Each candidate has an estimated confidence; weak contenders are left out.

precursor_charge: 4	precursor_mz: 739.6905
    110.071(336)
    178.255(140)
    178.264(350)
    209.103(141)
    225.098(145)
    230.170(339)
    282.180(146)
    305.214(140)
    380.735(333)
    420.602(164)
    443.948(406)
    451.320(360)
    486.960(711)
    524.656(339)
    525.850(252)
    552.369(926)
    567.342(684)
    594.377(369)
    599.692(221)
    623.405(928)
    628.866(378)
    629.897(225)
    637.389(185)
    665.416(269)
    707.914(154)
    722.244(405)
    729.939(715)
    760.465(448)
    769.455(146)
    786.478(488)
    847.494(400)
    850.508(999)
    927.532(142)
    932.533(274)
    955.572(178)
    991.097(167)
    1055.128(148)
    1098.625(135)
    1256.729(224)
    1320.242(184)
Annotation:
451.320 y1 +K(+304.21)
552.369 y2 +T
623.405 y3 +A
760.465 y4 +H
380.735 y4++
847.494 y5 +S
1256.729 y9
628.866 y9++
525.850 b4++
594.377 b5++ +H
629.897 b6++ +A
665.416 b7++ +A
443.948 b7+++
729.939 b8++ +E
486.960 b8+++
786.478 b9++ +I
524.656 b9+++
850.508 b10++ +Q
567.342 b10+++
599.692 b11+++ +P
955.572 b12++ +L
637.389 b12+++
991.097 b13++ +A
1055.128 b14++ +Q
209.103 int(HA)
225.098 int(SH)
282.180 int(PLA)
110.071 H immonium
305.214 tag ion
ID: (+304.21)-KK(+304.21)GQHAAEIQPLAQSHATK(+304.21)
Chance of being right: 85%
Other contenders: K(+304.21)K(+304.21)GQHAAEIQPLAQSHATK(+304.21) [15%]
Mods: a TMTpro tag on the N-terminus, a TMTpro tag on K2 and a TMTpro tag on K19; Chemical formula: C112[13C]21H222N32[15N]6O36; Intensity explained: 82%; Bond coverage: 15 of 18; From protein: Myoglobin (Mb, P04247); Protein positions: 79-97; Protein's organism: Mus musculus

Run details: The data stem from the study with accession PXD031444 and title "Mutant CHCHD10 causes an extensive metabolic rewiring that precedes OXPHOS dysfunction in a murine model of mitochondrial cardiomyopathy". Species sampled: Mus musculus. Sample details: material: heart. The protease here was trypsin. The mass spectrometer used was Orbitrap Fusion Lumos, with HCD as the fragmentation method.